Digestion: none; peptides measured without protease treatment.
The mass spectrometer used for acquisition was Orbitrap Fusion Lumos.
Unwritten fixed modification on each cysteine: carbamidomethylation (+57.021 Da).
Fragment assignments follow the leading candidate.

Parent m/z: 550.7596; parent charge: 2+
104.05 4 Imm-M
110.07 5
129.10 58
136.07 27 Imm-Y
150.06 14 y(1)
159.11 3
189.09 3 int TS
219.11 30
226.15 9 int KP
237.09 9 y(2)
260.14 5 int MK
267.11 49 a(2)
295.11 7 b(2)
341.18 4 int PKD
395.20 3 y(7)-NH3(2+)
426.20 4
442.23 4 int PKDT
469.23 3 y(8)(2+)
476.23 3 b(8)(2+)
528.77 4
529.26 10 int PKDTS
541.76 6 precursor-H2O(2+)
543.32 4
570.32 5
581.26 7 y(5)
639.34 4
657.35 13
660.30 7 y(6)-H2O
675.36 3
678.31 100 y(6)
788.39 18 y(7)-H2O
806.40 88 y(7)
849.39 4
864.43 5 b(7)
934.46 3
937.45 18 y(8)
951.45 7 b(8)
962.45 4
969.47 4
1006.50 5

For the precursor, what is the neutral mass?
From (m/z − 1.00728) × 2 we get 1099.505 Da.

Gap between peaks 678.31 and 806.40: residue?
A residue mass of 128.09, that of lysine (K), matches the observed gap of 128.09.

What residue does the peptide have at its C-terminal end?
M (methionine).

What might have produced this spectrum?
YMKPKDTSM
Est. probability: 99%

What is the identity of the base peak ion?
The ion y(6) gives the peak at m/z 678.31; it corresponds to the last 6 residues (PKDTSM), charge 1+.

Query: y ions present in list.
y1, y2, y5, y6, y7 and y8.

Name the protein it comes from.
E3 ubiquitin-protein ligase RNF113A (RNF113A, O15541, Homo sapiens), residues 162 to 170.

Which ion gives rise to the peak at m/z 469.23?
You are looking at y(8)(2+) at m/z 469.23, which corresponds to the last 8 residues (MKPKDTSM), charge 2+.